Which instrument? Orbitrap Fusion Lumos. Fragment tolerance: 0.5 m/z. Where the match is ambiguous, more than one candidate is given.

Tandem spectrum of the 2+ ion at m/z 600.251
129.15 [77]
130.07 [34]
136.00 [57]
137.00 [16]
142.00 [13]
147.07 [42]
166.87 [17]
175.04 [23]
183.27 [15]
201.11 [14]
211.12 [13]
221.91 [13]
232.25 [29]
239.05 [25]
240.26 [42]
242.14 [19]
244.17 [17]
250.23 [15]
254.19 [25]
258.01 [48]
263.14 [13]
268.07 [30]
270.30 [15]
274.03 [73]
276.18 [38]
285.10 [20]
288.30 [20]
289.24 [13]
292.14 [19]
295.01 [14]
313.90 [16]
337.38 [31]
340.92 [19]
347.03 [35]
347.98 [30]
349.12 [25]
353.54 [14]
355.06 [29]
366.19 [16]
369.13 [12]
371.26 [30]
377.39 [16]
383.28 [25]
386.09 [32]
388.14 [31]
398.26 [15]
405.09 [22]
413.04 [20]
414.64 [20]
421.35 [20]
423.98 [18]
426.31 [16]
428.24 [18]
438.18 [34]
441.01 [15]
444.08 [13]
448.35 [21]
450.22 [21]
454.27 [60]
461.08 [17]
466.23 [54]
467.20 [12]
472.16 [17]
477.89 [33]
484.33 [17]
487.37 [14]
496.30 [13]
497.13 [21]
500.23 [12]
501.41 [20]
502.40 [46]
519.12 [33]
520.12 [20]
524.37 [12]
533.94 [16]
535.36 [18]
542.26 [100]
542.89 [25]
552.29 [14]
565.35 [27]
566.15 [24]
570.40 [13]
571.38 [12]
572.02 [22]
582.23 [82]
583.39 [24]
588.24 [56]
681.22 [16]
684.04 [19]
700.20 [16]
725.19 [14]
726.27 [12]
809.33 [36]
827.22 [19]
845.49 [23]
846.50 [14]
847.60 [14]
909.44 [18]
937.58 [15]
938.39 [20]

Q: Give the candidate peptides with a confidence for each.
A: QKEQS(ph)GGEEK
Chance of being right: 0.99
Also possible: nothing close

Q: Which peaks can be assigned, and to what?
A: [(588.24, "y6-H3PO4"), (147.07, "y1"), (276.18, "y2"), (519.12, "y5"), (386.09, "b3"), (239.05, "b2-H2O"), (405.09, "y3"), (497.13, "b4-NH3"), (681.22, "b5"), (496.30, "b4-H2O"), (369.13, "b3-NH3")]